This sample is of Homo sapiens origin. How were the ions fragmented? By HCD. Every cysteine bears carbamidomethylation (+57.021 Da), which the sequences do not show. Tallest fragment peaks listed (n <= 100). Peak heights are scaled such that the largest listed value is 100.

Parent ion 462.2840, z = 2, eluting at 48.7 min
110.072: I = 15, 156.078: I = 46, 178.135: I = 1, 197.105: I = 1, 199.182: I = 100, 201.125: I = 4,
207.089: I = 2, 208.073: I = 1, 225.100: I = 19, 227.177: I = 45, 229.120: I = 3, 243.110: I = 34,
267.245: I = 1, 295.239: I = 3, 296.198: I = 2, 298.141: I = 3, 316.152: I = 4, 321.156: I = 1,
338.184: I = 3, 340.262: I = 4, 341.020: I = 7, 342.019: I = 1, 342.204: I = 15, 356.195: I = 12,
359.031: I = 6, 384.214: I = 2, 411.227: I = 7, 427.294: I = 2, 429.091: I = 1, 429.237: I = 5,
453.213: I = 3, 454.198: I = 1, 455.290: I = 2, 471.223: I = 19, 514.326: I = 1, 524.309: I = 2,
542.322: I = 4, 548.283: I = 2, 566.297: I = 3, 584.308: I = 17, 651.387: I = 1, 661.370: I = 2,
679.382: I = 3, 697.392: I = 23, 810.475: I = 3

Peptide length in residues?
A total of 8 residues.

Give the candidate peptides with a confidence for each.
LLLLDLSH (99%)

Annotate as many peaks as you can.
imm(H) (110.072); y_1 (156.078); a_2 (199.182); internal-LS (201.125); y_2-18 (225.100); b_2 (227.177); internal-LD (229.120); y_2 (243.110); internal-DLS-18 (298.141); internal-DLS (316.152); y_3-18 (338.184); b_3 (340.262); internal-LLD (342.204); y_3 (356.195); internal-LDLS (429.237); y_4-18 (453.213); internal-LLLD (455.290); y_4 (471.223); y_5-18 (566.297); y_5 (584.308); y_6-18 (679.382); y_6 (697.392); y_7 (810.475)

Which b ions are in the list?
b2 and b3.

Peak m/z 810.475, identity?
That's y_7 at m/z 810.475, in other words the last 7 residues (LLLDLSH), charge 1+.